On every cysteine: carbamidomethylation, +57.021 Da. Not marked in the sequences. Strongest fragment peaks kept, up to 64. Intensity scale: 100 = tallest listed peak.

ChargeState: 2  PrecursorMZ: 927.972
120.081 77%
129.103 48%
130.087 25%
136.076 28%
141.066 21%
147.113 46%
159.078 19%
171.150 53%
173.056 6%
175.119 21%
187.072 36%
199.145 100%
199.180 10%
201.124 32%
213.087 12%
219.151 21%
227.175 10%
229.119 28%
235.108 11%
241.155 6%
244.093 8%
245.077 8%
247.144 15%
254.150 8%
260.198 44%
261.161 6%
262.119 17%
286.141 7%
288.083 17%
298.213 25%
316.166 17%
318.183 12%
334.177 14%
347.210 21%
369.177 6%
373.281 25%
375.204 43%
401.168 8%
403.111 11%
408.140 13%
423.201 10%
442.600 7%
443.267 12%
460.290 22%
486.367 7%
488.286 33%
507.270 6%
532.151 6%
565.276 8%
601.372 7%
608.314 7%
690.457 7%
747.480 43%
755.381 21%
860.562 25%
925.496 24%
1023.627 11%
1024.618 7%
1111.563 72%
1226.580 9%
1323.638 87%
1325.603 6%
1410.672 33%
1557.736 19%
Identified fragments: 199.15 is b2, 1323.64 is y12, 120.08 is imm(F), 1111.56 is y10, 171.15 is a2, 1410.67 is y13, 298.21 is b3, 925.50 is y8, 175.12 is y1, 755.38 is y6, 1557.74 is y14, 316.17 is internal VFS-H2O, 334.18 is internal VFS, 318.18 is internal GLF, 1226.58 is y11, 244.09 is internal GEG, 608.31 is y5, 507.27 is y4
Best candidate: VVVFSPDGEGLFTFGQR
Probability correct: 90%
Also possible: none found
PTMs: none; Molecular formula: C86H127N21O25; Matched intensity: 42%; Cleavages seen: 11 of 16; Residues whose order the peaks leave open: G8-E9, G10-L11, F14-Q16
Probably co-isolated: ADLDGDDEYLGGFIILK, 2+, precursor 927.47. Ions: 147.11 is y1, 187.07 is b2, 260.20 is y2, 373.28 is y3, 486.37 is y4, 690.46 is y6, 747.48 is y7, 860.56 is y8, 1023.63 is y9

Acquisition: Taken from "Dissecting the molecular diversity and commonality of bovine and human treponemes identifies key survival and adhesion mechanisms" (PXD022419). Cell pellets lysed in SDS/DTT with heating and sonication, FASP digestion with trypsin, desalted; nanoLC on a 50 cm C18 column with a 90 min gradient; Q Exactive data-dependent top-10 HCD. Sample details: organism: Treponema sp. T19; material: cell pellet. Proteins were proteolysed with trypsin. Measured on Q Exactive.